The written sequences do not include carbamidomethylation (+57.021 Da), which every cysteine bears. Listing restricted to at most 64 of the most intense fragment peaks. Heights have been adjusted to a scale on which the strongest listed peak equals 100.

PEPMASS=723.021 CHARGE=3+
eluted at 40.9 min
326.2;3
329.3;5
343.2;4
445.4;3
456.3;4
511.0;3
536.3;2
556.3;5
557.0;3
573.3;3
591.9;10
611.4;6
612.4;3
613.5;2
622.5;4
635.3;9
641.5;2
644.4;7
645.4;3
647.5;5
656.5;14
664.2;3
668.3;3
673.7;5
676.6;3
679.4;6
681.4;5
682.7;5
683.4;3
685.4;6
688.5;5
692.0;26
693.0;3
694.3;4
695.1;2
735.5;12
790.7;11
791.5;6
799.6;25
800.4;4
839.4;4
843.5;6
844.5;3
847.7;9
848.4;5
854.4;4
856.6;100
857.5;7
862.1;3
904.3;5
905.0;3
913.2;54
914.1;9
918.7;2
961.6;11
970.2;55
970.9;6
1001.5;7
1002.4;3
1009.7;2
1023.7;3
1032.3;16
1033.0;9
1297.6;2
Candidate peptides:
* NNNLNQSAEAGSIENPGKPGR (confidence 0.99)
Mods: none
Theoretical neutral mass: 2166.0414 Da
Share of listed intensity explained: 61%
Protein: Interference hedgehog (ihog, Q9VM64)
Residues: 841-861
Protein's organism: Drosophila melanogaster
Precursor neutral mass: 2166.041 Da
Specificity: one end was not made by the enzyme
Residues the ladder does not order: E9-A10, G11-I13, E14-N15, P16-K18, P19-R21
Explained peaks:
326.2 b3-NH3
329.3 y3
343.2 b3
456.3 b4
556.3 y11++
591.9 y12++ or b12-H2O++
611.4 y6
612.4 y6 isotope
656.5 y13++
692.0 y14++
735.5 y15++
790.7 y16-H2O++ or y16-NH3++
799.6 y16++
839.4 b8-NH3
854.4 y8
856.6 y17++
913.2 y18++
970.2 y19++

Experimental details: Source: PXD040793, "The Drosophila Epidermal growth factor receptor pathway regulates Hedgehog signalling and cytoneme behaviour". The sample originates from Drosophila melanogaster. Conditions of this sample: material: whole larvae; genotype: act-Gal4, Gal80ts > UAS-Ihog-RFP; treatment: RFP-Trap pull-down of Ihog-RFP; time: 18 h transgene expression; extract: RFP-Trap immunoprecipitate. The proteins underwent trypsin digestion. MS/MS on LTQ Orbitrap Velos, fragmentation by CID. The fragment scans are low resolution (about ±0.5 m/z).